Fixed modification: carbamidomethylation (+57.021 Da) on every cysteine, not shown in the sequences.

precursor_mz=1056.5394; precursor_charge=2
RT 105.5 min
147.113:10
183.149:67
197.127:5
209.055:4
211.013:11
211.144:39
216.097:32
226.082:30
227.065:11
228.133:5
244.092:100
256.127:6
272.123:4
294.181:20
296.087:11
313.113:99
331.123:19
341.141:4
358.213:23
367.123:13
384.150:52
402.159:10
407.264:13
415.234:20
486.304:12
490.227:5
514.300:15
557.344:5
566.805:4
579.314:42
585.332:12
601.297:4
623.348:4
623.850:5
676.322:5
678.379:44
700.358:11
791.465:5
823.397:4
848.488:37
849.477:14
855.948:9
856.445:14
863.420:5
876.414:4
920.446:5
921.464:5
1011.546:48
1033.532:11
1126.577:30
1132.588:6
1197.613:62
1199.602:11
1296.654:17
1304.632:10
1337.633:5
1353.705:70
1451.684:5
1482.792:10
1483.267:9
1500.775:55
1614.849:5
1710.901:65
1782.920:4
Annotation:
y1	147.113
internal-PI-CO	183.149
internal-PI	211.144
a2	216.097
b2-H2O	226.082
b2-NH3	227.065
internal-GVA	228.133
b2	244.092
internal-SAP	256.127
internal-VGD	272.123
y2	294.181
b3-H2O	313.113
b3	331.123
internal-PIF	358.213
b4-H2O	384.150
b4	402.159
y3	407.264
internal-PIFG	415.234
internal-PIFGV	514.300
y5	579.314
y6	678.379
y7	791.465
y8	848.488
y16++	855.948
y16++ iso1	856.445
y9	1011.546
y10	1126.577
y11	1197.613
y13	1353.705
y14	1500.775
y16	1710.901
Call: NESAPIFGVADYGIVGDLFK (confident, 99%)
Mods: none; Molecular formula: C98H146N22O30; Calculated mass: 2111.0575 Da; Precursor mass error: +3.2 ppm; Intensity explained: 81%; Bonds covered: 15 of 19; Neutral mass: 2111.064 Da

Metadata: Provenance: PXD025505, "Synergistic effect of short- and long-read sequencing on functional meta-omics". Digestion: trypsin. Data acquired on Q Exactive HF.